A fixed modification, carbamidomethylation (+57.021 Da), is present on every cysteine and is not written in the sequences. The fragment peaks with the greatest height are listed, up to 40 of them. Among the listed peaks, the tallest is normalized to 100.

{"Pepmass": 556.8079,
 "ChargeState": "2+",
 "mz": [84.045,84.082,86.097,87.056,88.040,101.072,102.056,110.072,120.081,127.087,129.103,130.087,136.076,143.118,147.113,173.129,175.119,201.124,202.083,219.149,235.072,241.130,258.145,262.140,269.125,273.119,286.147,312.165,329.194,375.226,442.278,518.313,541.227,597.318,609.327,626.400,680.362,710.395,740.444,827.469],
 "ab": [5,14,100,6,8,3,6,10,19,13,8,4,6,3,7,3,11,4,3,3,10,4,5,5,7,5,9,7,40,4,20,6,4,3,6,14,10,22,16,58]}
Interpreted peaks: 175.119 (y1); 329.194 (y3); 442.278 (y4); 626.400 (y6); 740.444 (y7); 827.469 (y8); 312.165 (y3-NH3); 541.227 (b6-NH3); 88.040 (a1); 258.145 (a3); 173.129 (int. IS-CO); 201.124 (int. IS); 202.083 (int. SN); 273.119 (int. SNA); 86.097 (Imm-L/I); 87.056 (Imm-N)
Best hit: DGISNALLPGR [0.99]
Mods: none; Elemental formula: C47H81N15O16; Calculated mass: 1111.5986 Da; Matched intensity: 62%; Backbone bonds with an ion: 6 of 10; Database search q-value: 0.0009

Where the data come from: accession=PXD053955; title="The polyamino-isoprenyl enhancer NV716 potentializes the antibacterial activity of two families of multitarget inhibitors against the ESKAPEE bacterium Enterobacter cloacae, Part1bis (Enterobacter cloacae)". The sample originates from Enterobacter cloacae. Experimental condition: strain: ATCC 23355; material: cell lysate; extract: streptavidin enrichment of click-labelled proteins. Proteins were digested with trypsin. Instrument for these spectra: Q Exactive Plus. The peak lists were processed by MaxQuant, which moves fragments of known charge to their 1+ m/z.